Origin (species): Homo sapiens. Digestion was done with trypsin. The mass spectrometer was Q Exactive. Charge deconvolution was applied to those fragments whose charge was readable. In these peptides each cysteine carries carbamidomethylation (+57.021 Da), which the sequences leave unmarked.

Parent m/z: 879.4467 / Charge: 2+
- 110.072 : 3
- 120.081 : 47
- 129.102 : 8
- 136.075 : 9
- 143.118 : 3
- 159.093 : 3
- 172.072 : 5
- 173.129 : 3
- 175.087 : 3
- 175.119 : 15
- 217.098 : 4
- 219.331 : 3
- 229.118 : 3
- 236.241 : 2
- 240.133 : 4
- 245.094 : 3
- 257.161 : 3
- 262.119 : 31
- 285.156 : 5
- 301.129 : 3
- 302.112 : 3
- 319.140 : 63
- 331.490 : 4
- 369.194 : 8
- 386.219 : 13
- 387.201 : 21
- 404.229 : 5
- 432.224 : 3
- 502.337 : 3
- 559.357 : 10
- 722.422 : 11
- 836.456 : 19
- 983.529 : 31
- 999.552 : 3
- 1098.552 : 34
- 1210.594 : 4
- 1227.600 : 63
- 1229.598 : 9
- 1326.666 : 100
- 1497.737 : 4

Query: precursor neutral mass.
Subtract 1.00728 from the m/z and multiply the result by 2: 1756.879 Da.

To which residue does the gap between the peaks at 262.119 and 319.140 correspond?
Spacing 57.021 -> glycine (G), residue mass 57.021.

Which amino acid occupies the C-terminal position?
Arginine (R).

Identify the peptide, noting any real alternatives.
- FNGIVEDFNYGTLLR (confidence 99%)

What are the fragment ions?
1326.666: y11; 319.140: b3; 1227.600: y10; 120.081: immonium F; 1098.552: y9; 983.529: y8; 262.119: b2; 836.456: y7; 175.119: y1; 722.422: y6; 559.357: y5; 136.075: immonium Y; 172.072: internal-NG; 404.229: a4; 285.156: internal-NGI; 245.094: b2-NH3; 502.337: y4; 301.129: b3-H2O; 302.112: b3-NH3; 229.118: internal-VE; 432.224: b4

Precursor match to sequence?
The theoretical value, m/z 879.4465, yields a relative error of +0.2 ppm.